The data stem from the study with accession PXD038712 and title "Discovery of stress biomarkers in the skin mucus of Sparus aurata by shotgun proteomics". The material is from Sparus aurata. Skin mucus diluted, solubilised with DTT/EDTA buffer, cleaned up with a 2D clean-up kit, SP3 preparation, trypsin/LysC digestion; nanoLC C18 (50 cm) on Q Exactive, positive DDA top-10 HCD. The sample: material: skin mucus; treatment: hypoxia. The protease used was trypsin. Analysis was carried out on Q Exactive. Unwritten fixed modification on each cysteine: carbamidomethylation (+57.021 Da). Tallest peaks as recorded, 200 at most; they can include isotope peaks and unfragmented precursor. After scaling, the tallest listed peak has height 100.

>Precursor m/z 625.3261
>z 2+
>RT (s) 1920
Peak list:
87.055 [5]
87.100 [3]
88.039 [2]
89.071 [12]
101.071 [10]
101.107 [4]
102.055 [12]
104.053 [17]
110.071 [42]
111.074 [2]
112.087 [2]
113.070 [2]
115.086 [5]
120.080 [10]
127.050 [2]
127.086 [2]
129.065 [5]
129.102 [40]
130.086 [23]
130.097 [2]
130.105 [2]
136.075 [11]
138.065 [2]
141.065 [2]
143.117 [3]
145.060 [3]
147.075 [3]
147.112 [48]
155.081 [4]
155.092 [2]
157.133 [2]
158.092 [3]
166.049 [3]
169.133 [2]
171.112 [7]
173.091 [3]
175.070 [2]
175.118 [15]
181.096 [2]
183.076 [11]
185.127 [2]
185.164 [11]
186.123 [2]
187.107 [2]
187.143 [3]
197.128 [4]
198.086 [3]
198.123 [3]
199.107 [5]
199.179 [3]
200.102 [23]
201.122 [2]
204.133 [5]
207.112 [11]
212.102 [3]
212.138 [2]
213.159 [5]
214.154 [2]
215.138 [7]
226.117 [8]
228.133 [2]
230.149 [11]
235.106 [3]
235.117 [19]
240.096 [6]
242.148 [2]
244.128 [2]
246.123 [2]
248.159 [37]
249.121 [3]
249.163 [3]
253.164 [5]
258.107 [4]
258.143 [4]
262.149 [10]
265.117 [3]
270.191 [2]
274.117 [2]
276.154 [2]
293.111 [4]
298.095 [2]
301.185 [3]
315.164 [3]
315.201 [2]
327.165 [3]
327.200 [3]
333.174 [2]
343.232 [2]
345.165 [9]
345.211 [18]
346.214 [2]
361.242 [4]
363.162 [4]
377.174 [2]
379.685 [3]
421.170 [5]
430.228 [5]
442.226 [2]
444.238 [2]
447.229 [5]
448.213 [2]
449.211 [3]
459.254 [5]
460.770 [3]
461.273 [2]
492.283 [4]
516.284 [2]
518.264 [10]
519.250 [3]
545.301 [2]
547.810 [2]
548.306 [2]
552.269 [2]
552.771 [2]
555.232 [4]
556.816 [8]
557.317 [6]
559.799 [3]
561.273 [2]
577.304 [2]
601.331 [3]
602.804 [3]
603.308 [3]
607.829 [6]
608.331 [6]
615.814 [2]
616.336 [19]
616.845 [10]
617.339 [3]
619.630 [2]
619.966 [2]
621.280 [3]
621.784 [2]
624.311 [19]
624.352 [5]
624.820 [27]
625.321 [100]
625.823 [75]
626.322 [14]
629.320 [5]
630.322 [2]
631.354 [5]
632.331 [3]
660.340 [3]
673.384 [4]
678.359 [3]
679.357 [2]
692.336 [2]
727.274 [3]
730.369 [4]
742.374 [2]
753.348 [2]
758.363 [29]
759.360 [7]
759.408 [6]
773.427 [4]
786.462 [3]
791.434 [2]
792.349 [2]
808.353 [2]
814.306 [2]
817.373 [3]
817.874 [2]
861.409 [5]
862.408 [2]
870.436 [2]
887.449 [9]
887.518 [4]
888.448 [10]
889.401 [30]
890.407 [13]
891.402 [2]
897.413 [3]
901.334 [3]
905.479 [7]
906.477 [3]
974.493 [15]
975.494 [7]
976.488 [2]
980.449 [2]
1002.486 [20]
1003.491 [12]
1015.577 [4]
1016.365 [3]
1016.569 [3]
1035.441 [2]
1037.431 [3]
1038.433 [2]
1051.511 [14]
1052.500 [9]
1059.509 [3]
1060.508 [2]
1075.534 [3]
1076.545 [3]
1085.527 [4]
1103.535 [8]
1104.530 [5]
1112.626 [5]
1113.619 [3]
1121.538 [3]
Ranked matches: {"LRETEEMLTK": "98%"}
Modified residues: none
Precursor error: -0.6 ppm
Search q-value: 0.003
Neutral mass: 1248.638 Da
Peak identities: immonium K at 101.107, immonium E at 102.055, immonium M at 104.053, immonium R-NH3 at 112.087, y1-H2O at 129.102, y1-NH3 at 130.086, y1-H2O isotope at 130.105, y1 at 147.112, y2-H2O at 230.149, y2 at 248.159, y2 isotope at 249.163, b2-NH3 at 253.164, b2 at 270.191, b5^2 at 315.164, y3-H2O at 343.232, y3 at 361.242, b6^2 at 379.685, y4 at 492.283, b9^2 at 552.269, b9^2 isotope at 552.771, y5-H2O at 603.308, prec^2 at 625.321, prec^2 isotope at 625.823, prec^2 2nd isotope at 626.322, b5 at 629.320, b5 isotope at 630.322, a6 at 730.369, b6 at 758.363, b6 isotope at 759.360, a7 at 861.409, a7 isotope at 862.408, b7 at 889.401, b7 isotope at 890.407, a8 at 974.493, a8 isotope at 975.494, y8 at 980.449, b8 at 1002.486, b8 isotope at 1003.491, a9 at 1075.534, a9 isotope at 1076.545, b9-H2O at 1085.527, b9 at 1103.535, b9 isotope at 1104.530
Likely co-fragmented peptide: HPQTITLNPTK (2+), giving b2 at 235.117, y3 at 345.211, y4 at 459.254, b5 at 577.304, y6 at 673.384, y7 at 786.462, b7 at 791.434, y8 at 887.518, b8 at 905.479, y9 at 1015.577, y10 at 1112.626